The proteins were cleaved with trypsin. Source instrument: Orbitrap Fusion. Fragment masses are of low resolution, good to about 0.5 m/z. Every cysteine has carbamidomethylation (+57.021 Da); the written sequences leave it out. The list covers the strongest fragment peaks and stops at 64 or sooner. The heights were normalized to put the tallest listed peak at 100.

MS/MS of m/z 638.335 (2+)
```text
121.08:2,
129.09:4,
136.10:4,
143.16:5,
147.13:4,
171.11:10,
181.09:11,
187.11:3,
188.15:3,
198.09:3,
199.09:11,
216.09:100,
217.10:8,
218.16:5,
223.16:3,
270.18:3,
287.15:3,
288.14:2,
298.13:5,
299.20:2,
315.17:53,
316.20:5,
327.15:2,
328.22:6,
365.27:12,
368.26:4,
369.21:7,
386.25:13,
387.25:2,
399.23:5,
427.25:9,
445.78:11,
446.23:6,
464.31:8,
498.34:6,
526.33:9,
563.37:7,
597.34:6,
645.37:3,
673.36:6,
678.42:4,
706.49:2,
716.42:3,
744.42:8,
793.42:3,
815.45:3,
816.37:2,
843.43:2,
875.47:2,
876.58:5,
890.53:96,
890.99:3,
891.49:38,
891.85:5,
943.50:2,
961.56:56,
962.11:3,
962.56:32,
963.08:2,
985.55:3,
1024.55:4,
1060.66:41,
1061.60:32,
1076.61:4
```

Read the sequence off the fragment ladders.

Precursor (2+) at m/z 638.335: neutral mass 1274.655 Da.

y ions: C-terminus first, starting mass water plus a proton (19.018):
y1 147.13: +128.11 = K/Q
y2 218.16: +71.03 = A
y3 365.27: +147.11 = F
y4 464.31: +99.04 = V
y5 563.37: +99.06 = V
y6 678.42: +115.05 = D
y7 793.42: +115.00 = D
y8 890.53: +97.11 = P
y9 961.56: +71.03 = A
y10 1060.66: +99.10 = V
The whole peptide (MH+) lies 215.00 above the last y ion, matching a gap that could be K/Q + S, or N + T

b ladder, read from the N-terminal end, beginning with a proton (1.007):
b2 216.09: +215.08 = a gap that could be K/Q + S, or N + T
b3 315.17: +99.08 = V
b4 386.25: +71.08 = A

The steps fix <215.08>VAPDDVVFA(K/Q), where a mass stands for residues that they leave open.

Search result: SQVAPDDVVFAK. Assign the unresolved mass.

The gap of 215.08 is SQ, calculated 215.091.
Its calculated mass is 1274.651 Da, and the precursor gives 1274.655.

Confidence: 99%
Labelled peaks:
147.13	y1 +K
218.16	y2 +A
365.27	y3 +F
464.31	y4 +V
563.37	y5 +V
678.42	y6 +D
793.42	y7 +D
890.53	y8 +P
445.78	y8++
961.56	y9 +A
1060.66	y10 +V
216.09	b2 +SQ
315.17	b3 +V
386.25	b4 +A
129.09	y1-H2O
943.50	y9-H2O
198.09	b2-H2O
199.09	b2-NH3
298.13	b3-NH3
368.26	b4-H2O
369.21	b4-NH3
188.15	a2
287.15	a3
387.25	b4 M+1
1061.60	y10 M+1